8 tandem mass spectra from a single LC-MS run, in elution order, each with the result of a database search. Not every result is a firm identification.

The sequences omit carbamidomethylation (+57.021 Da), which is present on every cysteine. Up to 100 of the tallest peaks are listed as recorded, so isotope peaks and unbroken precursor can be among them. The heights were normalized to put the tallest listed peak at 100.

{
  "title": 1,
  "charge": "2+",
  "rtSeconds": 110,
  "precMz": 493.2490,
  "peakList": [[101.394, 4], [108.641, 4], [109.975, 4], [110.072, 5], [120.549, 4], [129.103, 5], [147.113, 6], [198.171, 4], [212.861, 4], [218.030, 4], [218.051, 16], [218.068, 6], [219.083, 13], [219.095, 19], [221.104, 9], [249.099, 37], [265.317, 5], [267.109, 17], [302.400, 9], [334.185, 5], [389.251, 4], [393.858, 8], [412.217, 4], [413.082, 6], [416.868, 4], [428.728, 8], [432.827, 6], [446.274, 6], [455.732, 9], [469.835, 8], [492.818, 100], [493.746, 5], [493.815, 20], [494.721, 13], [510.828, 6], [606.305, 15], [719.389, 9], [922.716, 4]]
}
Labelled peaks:
ion	m/z
y1 +K	147.113
y2 +K[GG]	389.251
y3 +G	446.274
y4 +C	606.305
y5 +I	719.389
y6^2+ +H	428.728
b2 +EH	267.109
y1-H2O	129.103
b2-H2O	249.099
imm. H	110.072
ID: EHICGK[GG]K [high]
Share of listed intensity explained: 27% | Bonds covered: 6 of 6 | Residues the ladder does not order: none

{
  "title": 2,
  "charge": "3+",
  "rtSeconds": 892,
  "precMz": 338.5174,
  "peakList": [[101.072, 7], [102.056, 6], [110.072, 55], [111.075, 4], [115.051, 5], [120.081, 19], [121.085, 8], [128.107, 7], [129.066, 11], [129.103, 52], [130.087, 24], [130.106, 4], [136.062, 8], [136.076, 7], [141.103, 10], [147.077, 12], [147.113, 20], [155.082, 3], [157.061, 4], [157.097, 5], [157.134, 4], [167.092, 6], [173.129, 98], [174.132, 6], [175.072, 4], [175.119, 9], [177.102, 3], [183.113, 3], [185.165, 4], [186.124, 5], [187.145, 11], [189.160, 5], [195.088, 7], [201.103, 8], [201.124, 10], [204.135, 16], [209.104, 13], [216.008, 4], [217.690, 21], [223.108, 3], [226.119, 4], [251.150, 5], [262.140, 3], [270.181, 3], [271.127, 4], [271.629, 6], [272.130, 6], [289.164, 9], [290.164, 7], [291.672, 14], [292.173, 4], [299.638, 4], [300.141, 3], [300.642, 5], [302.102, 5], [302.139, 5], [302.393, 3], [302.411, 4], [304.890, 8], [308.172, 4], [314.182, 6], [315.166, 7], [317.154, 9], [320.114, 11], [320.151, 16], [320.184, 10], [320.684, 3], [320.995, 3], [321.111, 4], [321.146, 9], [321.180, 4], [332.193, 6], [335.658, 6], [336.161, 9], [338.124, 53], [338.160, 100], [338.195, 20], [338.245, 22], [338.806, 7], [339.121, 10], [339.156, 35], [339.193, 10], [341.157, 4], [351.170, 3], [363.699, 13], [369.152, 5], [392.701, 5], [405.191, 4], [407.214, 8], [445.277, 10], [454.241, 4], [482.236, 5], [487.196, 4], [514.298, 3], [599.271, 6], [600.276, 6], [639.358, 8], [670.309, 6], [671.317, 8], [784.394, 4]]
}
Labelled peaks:
ion	m/z
y1 +K	147.113
y2 +G	204.135
y3 +Q	332.193
y4 +L	445.277
y5^2+ +H	291.672
y6 +G	639.358
y6^2+	320.184
y7^2+ +S	363.699
y8^2+ +S	407.214
b2 +SL	201.124
y1-H2O	129.103
y1-NH3	130.087
y2-H2O	186.124
y3-H2O	314.182
y3-NH3	315.166
b2-H2O	183.113
a2	173.129
internal GHL	308.172
internal SSGH	369.152
imm. Q	101.072
imm. H	110.072
imm. H isotope	111.075
y1-H2O isotope	130.106
a2 isotope	174.132
y5^2+ isotope	292.173
y6^2+ isotope	320.684
ID: SLSSGHLQGK [fairly high]
Share of listed intensity explained: 37% | Bonds covered: 8 of 9 | Residues the ladder does not order: S1-L2

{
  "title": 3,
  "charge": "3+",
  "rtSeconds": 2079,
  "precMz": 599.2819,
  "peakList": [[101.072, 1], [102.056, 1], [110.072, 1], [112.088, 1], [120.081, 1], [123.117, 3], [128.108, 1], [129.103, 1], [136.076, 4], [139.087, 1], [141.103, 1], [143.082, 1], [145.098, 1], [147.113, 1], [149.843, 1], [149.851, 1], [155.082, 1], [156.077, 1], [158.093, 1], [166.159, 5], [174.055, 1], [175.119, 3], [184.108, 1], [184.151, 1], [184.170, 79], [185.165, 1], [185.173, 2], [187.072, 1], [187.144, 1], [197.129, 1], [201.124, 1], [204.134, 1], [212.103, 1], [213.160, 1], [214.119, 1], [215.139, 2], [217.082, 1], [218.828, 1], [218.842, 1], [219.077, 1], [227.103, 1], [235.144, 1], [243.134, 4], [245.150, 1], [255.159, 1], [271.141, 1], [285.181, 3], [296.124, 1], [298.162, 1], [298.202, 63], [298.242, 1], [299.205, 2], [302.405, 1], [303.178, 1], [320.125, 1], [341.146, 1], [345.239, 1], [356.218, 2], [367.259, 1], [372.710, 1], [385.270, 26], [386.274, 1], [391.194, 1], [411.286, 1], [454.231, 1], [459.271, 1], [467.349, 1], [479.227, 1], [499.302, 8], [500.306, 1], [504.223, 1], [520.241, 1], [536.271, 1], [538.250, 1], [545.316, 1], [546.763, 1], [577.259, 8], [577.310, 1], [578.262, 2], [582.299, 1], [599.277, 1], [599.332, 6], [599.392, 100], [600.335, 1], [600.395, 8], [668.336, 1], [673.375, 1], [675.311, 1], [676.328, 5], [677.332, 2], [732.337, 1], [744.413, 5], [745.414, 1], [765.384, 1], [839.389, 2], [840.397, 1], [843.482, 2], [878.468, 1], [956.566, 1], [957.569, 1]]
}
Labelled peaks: no assignments
ID: unknown

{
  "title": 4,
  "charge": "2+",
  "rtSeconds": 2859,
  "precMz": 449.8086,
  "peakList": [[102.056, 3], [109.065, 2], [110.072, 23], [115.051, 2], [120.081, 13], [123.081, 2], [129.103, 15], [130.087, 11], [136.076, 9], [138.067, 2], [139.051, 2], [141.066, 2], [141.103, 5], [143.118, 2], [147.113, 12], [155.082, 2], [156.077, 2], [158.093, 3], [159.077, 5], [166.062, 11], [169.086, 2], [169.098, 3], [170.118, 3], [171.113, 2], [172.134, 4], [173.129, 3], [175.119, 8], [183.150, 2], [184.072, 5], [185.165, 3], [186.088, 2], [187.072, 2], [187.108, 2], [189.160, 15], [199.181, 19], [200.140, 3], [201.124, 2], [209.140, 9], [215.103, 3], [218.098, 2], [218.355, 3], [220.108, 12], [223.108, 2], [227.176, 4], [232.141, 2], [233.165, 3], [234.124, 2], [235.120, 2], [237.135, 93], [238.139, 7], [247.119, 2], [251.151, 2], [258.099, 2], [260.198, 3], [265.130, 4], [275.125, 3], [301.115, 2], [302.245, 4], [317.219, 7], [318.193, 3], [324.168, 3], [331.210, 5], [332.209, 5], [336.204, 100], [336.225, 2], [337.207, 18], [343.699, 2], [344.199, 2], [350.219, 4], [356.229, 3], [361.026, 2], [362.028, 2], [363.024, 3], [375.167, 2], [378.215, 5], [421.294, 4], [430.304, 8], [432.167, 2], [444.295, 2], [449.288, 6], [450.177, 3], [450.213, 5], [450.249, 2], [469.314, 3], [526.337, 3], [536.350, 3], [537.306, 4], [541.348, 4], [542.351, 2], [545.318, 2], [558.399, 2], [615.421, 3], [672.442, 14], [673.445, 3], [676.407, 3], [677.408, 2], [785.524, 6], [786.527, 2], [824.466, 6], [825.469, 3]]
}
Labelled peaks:
ion	m/z
y1 +K	147.113
y2 +I	260.198
y3 +G	317.219
y4 +L	430.304
y5 +K[GG]	672.442
y6 +L	785.524
b2 +LL	227.176
b3 +K[GG]	469.314
y1-H2O	129.103
y1-NH3	130.087
a2	199.181
y5 isotope	673.445
y6 isotope	786.527
ID: LLK[GG]LGIK [medium]; else LLK[GG]LGLK [very low]
I/L variants: identical fragment masses.
Another precursor seems to contribute: VDANISVHHPGEPLGVR (4+), giving y1 175.119, b2 215.103, y3 331.210, y4 444.295, y5 541.348, y8 824.466

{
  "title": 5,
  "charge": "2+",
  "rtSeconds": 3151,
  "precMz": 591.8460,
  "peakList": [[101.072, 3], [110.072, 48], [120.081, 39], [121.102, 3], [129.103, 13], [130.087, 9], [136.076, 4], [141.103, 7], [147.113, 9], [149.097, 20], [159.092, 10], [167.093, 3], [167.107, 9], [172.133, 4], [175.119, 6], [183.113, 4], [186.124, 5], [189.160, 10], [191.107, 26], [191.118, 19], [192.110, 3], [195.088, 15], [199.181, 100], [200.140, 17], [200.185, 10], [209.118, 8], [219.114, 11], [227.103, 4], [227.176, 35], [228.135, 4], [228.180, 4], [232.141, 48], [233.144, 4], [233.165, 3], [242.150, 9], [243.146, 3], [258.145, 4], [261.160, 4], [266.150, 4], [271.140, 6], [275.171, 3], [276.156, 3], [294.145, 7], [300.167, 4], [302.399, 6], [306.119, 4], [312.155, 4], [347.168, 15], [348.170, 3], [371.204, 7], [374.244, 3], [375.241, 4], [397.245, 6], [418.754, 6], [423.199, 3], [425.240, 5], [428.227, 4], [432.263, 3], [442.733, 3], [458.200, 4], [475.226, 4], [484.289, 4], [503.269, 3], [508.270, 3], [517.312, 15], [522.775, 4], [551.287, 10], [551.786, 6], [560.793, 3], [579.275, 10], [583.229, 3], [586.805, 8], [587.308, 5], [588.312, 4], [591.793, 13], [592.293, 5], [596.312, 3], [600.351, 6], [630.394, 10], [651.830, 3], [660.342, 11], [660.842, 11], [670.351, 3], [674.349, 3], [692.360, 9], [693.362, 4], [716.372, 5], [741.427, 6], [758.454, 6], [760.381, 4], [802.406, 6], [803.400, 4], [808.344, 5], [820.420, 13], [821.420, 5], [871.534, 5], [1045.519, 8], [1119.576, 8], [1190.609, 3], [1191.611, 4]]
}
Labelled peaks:
ion	m/z
y1 +K	147.113
y2 +Q	275.171
y3 +K[GG]	517.312
y4 +L	630.394
y5 +Q	758.454
y6 +L	871.534
b3 +[Gln->pyro-Glu]-QTV	312.155
b4 +L	425.240
y1-H2O	129.103
y1-NH3	130.087
y2-NH3	258.145
y5-NH3	741.427
b3-H2O	294.145
a4	397.245
imm. Q	101.072
ID: [Gln->pyro-Glu]-QTVLQLK[GG]QK [fairly high]
Share of listed intensity explained: 12% | Bonds covered: 6 of 8 | Residues the ladder does not order: Q1-V3

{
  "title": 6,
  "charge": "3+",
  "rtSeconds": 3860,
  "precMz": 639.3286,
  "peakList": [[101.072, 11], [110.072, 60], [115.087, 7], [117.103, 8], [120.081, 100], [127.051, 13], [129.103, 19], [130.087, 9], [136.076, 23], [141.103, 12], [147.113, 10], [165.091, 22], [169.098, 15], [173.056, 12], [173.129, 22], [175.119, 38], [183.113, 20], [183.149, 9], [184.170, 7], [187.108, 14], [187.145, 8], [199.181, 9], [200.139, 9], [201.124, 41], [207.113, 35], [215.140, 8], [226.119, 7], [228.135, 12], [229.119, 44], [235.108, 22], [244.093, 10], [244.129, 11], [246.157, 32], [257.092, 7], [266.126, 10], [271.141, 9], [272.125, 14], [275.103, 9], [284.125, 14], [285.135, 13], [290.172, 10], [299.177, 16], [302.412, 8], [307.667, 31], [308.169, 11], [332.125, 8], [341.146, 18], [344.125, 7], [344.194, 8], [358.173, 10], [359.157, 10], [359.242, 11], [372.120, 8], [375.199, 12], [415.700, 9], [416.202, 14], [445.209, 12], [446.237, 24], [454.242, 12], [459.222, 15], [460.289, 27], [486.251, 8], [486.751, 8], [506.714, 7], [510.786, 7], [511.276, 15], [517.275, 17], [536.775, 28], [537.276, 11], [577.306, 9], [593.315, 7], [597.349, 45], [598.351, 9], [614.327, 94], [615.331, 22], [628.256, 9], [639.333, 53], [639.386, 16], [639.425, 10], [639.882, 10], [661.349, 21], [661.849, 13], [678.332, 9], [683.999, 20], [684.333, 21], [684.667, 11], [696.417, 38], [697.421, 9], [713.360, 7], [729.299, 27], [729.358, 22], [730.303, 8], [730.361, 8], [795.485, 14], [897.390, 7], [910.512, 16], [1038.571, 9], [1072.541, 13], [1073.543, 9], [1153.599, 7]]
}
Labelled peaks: no assignments
ID: no confident match

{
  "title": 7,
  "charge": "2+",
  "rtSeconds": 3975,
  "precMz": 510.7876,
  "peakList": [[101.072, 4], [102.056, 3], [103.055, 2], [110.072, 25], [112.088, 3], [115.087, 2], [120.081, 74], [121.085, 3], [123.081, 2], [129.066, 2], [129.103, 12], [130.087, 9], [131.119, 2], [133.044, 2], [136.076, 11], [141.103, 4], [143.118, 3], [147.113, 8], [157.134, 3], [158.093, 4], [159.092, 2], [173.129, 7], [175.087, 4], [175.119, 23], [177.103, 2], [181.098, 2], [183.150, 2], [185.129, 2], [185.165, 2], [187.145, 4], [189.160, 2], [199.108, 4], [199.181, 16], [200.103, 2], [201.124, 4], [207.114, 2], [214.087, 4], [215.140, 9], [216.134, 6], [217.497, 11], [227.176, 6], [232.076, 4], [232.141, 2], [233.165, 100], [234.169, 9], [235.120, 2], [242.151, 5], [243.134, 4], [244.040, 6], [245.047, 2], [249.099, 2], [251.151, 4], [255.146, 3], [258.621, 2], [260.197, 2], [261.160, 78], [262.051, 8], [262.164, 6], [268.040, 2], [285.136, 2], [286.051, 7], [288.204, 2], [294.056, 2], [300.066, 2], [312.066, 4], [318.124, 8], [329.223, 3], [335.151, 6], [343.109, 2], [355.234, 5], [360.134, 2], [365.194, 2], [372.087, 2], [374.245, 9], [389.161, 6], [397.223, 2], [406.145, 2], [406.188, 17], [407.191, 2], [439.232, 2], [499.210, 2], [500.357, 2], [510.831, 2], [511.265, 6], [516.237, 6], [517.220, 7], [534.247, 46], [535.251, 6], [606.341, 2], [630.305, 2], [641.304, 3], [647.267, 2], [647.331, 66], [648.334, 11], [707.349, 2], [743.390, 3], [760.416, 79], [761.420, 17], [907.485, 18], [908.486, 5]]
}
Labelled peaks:
ion	m/z
y1 +R	175.119
y2 +C	335.151
y3 +A	406.188
y4 +Q	534.247
y5 +I	647.331
y6 +I	760.416
y7 +F	907.485
b2 +LF	261.160
b3 +I	374.245
y1-NH3	158.093
y2-NH3	318.124
y3-NH3	389.161
y4-H2O	516.237
y4-NH3	517.220
y5-NH3	630.305
y6-NH3	743.390
a2	233.165
internal II-CO	199.181
internal QA	200.103
internal II	227.176
internal AC	232.076
internal IQ	242.151
internal IIQ	355.234
internal QAC	360.134
imm. Q	101.072
imm. R-NH3	112.088
imm. F	120.081
imm. C(cam)	133.044
imm. F isotope	121.085
a2 isotope	234.169
b2 isotope	262.164
y3 isotope	407.191
y4 isotope	535.251
y5 isotope	648.334
y6 isotope	761.420
y7 isotope	908.486
ID: LFIIQACR [fairly high]; else IFIIQACR [very low]
I/L variants: identical fragment masses.
Share of listed intensity explained: 73% | Bonds covered: 7 of 7 | Residues the ladder does not order: none

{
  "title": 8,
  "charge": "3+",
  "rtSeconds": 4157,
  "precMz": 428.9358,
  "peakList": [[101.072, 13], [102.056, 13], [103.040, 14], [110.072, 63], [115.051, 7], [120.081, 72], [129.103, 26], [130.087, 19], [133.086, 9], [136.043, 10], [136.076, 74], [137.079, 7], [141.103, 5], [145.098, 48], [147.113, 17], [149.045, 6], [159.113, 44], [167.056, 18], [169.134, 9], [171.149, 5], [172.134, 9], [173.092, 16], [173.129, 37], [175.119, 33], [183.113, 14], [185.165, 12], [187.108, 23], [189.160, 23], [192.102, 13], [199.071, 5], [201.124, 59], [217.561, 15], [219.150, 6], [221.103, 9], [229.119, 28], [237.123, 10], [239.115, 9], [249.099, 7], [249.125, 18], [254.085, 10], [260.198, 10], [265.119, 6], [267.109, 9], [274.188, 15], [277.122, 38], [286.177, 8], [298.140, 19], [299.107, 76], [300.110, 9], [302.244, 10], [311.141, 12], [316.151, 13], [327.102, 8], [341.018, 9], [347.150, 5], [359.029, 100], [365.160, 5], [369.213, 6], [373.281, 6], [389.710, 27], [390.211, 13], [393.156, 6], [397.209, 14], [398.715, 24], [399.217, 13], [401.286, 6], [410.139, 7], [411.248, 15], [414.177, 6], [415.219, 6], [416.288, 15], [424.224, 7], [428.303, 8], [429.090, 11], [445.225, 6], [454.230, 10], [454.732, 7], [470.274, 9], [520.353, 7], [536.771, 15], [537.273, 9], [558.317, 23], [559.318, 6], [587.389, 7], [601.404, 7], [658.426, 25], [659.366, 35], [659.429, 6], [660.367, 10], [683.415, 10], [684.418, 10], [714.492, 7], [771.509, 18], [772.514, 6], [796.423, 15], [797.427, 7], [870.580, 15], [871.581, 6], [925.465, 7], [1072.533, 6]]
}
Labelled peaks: no assignments
ID: no confident match

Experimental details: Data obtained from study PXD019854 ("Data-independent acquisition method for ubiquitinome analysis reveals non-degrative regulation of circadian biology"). Sample origin: Homo sapiens. The study develops a data-independent acquisition workflow for antibody-enriched diGly (ubiquitin remnant) peptides and applies it to TNF signaling and the circadian ubiquitinome in human cell lines. Experimental condition: strain: U2OS; material: cells; treatment: MG132 (proteasome inhibitor); dose: 10 µM; time: 4 h; medium: DMEM with 10% fetal bovine serum; extract: diGly (K-ε-GG) antibody enrichment; fraction: pool P2. The protease here was trypsin. Spectra from Q Exactive, fragmentation method HCD.